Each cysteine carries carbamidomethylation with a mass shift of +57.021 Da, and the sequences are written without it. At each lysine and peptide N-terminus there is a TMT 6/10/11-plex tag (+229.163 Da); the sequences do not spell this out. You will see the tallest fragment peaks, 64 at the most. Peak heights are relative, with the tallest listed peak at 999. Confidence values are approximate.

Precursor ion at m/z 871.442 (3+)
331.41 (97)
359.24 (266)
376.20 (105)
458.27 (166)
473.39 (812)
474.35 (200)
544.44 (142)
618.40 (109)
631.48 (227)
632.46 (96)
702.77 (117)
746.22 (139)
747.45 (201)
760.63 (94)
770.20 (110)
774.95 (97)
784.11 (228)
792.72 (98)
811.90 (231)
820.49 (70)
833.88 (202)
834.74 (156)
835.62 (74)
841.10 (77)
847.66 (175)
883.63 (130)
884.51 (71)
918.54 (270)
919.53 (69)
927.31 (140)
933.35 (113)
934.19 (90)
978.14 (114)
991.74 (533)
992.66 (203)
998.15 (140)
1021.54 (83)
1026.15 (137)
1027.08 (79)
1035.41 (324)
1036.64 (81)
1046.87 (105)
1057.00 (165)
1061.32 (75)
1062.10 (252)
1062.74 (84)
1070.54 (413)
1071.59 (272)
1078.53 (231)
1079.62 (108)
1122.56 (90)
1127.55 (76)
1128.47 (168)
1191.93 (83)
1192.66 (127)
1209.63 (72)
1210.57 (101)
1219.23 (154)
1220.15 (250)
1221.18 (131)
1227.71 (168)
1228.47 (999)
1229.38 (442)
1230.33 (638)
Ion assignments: {"y1": 376.20, "y2": 473.39, "y3": 544.44, "y4": 631.48, "y5": 760.63, "y6": 847.66, "y7": 918.54, "y9^2+": 702.77, "y10^2+": 746.22, "y14^2+": 998.15, "y16^2+": 1127.55, "b1": 359.24, "b2": 458.27, "b3": 618.40, "b4": 747.45, "b7": 1122.56, "b8": 1209.63, "b9^2+": 784.11, "b11^2+": 883.63, "b12^2+": 927.31, "b13^2+": 991.74, "b14^2+": 1035.41, "b15^2+": 1070.54, "b9-H2O^2+": 774.95, "b14-H2O^2+": 1026.15, "y2 isotope": 474.35, "y4 isotope": 632.46, "y7 isotope": 919.53}
Shortlist: {"EVCEDEMSKQASESAPK": 0.99}
Formula: C100[13C]12H185N24[15N]3O39S2
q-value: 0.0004
Order not fixed by the main ion series: D5-M7

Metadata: The sample originates from Pelagomonas calceolata. Experimental condition: strain: CCMP1756; material: cells; medium: Aquil synthetic seawater; mixed conditions: iron replete, deplete and resupply at high and low light, day and night, plus pooled reference; fraction: 9. Digestion of the proteins employed trypsin. Setup: LTQ Orbitrap Velos, CID. Expect fragment mass errors of up to 0.5 m/z.